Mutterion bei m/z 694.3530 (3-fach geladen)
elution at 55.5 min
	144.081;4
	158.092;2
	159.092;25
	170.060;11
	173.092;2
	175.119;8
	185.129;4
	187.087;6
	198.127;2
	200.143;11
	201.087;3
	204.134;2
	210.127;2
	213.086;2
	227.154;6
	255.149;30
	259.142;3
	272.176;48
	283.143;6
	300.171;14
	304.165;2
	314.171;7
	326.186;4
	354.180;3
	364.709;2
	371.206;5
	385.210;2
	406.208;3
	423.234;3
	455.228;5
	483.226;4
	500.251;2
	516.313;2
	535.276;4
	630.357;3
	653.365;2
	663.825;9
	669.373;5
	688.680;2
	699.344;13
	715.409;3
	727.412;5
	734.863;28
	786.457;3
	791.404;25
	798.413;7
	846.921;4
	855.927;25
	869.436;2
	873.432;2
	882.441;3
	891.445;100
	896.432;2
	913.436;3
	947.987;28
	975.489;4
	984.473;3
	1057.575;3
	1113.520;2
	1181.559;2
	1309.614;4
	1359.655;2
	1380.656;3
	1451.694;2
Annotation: 158.092 (y1-NH3) | 159.092 (immonium W) | 173.092 (internal-AE-CO) | 175.119 (y1) | 185.129 (internal-LA) | 201.087 (internal-AE) | 259.142 (y2-NH3) | 272.176 (a2) | 300.171 (b2) | 314.171 (internal-LAE) | 326.186 (y5-H2O^2+) | 371.206 (b3) | 385.210 (internal-AELA) | 406.208 (y3-NH3) | 423.234 (y3) | 500.251 (b4) | 535.276 (y8^2+) | 663.825 (y11^2+) | 669.373 (y5) | 688.680 (parent-NH3^3+) | 699.344 (y12^2+) | 734.863 (y13^2+) | 791.404 (y14^2+) | 798.413 (y6) | 846.921 (y15-H2O^2+) | 855.927 (y15^2+) | 882.441 (y16-H2O^2+) | 891.445 (y16^2+) | 913.436 (y7) | 947.987 (y17^2+) | 1181.559 (y9-NH3) | 1309.614 (y11-NH3) | 1380.656 (y12-NH3) | 1451.694 (y13-NH3)
Peptide call: WLAELAAGAERDEFVFTR (prob. 0.99)
Elemental formula: C95H141N25O28
Theoretical neutral mass: 2080.0378 Da
Error: -0.3 ppm
Matched intensity: 75%
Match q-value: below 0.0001
Source protein: S-adenosylmethionine transferase (FRAAL0300, Q0RTX0)
Species: Frankia alni
Neutral mass: 2080.037 Da
Order not shown by the fragments: G8-E10, F14-V15, F16-T17

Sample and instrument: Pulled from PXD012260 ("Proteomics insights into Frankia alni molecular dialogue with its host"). Organism(s): Frankia alni ACN14a. Sample conditions: strain: ACN14a. The digest was prepared with trypsin. Spectra from Q Exactive.